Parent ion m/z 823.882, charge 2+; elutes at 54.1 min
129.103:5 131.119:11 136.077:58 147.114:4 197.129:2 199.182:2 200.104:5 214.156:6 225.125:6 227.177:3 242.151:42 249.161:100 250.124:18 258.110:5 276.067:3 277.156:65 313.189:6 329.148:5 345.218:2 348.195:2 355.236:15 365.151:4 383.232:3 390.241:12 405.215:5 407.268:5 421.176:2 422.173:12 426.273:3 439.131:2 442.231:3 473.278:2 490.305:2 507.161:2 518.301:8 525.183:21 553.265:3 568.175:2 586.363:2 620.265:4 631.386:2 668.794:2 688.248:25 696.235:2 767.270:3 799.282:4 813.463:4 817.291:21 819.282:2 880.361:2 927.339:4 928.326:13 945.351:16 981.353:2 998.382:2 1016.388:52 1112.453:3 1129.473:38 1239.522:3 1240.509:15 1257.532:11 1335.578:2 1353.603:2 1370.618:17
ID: YILQLAQEYCGDCK (99%)
Explained intensity: 91%
Backbone bonds with an ion: 12 of 13
Peak identities: 147.114 [y1], 250.124 [y2], 365.151 [y3], 422.173 [y4], 525.183 [y5], 688.248 [y6], 817.291 [y7], 945.351 [y8], 1016.388 [y9], 1129.473 [y10], 1257.532 [y11], 1370.618 [y12], 277.156 [b2], 390.241 [b3], 518.301 [b4], 631.386 [b5], 129.103 [y1-H2O], 799.282 [y7-H2O], 927.339 [y8-H2O], 928.326 [y8-NH3], 998.382 [y9-H2O], 1112.453 [y10-NH3], 1239.522 [y11-H2O], 1240.509 [y11-NH3], 620.265 [y11-H2O++], 1353.603 [y12-NH3], 813.463 [b7-NH3], 249.161 [a2], 490.305 [a4], 199.182 [IL-CO internal], 200.104 [AQ internal], 214.156 [LQ-CO internal], 227.177 [IL internal], 242.151 [LQ internal], 258.110 [QE internal], 276.067 [CGD internal], 313.189 [QLA internal], 329.148 [AQE internal], 355.236 [ILQ internal], 421.176 [QEY internal], 426.273 [LQLA internal], 439.131 [YCGD internal], 442.231 [LAQE internal], 136.077 [Imm-Y]

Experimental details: Digestion was done with trypsin. The measurements used Orbitrap Exploris 480 as the mass spectrometer and HCD for fragmentation.